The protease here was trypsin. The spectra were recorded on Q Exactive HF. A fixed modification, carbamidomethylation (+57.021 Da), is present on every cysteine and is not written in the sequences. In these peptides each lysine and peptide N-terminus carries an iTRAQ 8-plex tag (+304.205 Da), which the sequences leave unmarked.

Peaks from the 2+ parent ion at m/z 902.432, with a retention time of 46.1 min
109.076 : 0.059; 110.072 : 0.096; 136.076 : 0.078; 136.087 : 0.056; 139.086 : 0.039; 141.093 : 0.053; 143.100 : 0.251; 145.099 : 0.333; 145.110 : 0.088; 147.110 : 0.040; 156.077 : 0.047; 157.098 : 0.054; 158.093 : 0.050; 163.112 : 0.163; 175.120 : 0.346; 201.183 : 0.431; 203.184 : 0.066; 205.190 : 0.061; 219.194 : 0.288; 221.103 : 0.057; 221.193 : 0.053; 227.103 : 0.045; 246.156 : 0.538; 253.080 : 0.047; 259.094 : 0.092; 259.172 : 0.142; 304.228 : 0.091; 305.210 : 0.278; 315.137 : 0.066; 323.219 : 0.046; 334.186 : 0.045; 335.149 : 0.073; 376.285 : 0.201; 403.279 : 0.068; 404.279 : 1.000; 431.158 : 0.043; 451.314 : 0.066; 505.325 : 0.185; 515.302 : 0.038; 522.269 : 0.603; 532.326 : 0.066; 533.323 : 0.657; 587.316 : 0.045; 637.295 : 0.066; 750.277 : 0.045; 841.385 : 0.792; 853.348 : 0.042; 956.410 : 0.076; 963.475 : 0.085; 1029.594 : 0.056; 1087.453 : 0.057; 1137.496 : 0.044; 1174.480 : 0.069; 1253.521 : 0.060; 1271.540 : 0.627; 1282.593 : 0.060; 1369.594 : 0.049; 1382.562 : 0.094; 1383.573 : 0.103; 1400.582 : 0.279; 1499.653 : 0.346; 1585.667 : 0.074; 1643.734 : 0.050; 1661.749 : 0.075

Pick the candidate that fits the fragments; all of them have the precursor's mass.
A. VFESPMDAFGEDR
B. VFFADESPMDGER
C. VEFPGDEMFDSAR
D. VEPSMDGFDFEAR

Candidate D. Matched b and y ion counts: 4 for A, 4 for B, 6 for C and 14 for D.

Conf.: confident
Fragment annotation: 158.09 y1-NH3; 175.12 y1; 227.10 EP internal; 246.16 y2; 376.29 a1; 404.28 b1; 431.16 PSMD internal; 505.33 a2; 522.27 y4; 533.32 b2; 637.30 y5; 841.39 y7; 956.41 y8; 963.48 b6; 1087.45 y9; 1174.48 y10; 1253.52 y11-H2O; 1271.54 y11; 1282.59 b9; 1382.56 y12-H2O; 1383.57 y12-H2O iso1; 1400.58 y12